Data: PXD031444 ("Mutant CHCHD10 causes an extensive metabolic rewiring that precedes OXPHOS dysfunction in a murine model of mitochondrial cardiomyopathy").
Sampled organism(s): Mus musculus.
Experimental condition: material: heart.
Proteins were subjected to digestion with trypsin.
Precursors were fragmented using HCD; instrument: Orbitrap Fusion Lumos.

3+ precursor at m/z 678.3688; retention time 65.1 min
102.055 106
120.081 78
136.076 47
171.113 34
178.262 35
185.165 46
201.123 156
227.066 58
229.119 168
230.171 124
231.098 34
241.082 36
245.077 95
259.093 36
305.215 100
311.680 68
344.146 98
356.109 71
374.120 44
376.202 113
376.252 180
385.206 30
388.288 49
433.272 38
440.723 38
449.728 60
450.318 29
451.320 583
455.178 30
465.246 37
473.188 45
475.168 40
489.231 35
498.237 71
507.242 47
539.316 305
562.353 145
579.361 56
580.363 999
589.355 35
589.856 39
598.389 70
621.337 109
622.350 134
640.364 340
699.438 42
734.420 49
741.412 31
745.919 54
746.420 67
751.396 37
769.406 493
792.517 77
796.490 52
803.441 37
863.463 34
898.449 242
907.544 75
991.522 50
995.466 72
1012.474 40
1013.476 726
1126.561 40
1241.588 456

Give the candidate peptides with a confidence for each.
(+304.21)-AYTEEDLDLVEK(+304.21)
Assignment confidence: 99%

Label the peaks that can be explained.
580.363 y2, 1013.476 b6, 451.320 y1, 769.406 b4, 1241.588 b8, 640.364 b3, 539.316 b2, 898.449 b5, 376.252 b1, 229.119 int DL, 201.123 int DL-28, 562.353 y2-18, 622.350 b3-18, 102.055 E immonium, 305.215 cleaved tag, 344.146 int DLD, 245.077 int ED, 792.517 y4, 907.544 y5, 995.466 b6-18, 356.109 int EED-18, 227.066 int ED-18, 136.076 Y immonium, 473.188 int EDLD, 374.120 int EED, 475.168 int TEED, 1126.561 b7, 751.396 b4-18, 259.093 int EE, 241.082 int EE-18, 231.098 int TE, 741.412 a4

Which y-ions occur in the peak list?
y1, y2, y4 and y5.

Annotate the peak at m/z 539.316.
m/z 539.316, ion b2, the first 2 residues (AY), charge 1+.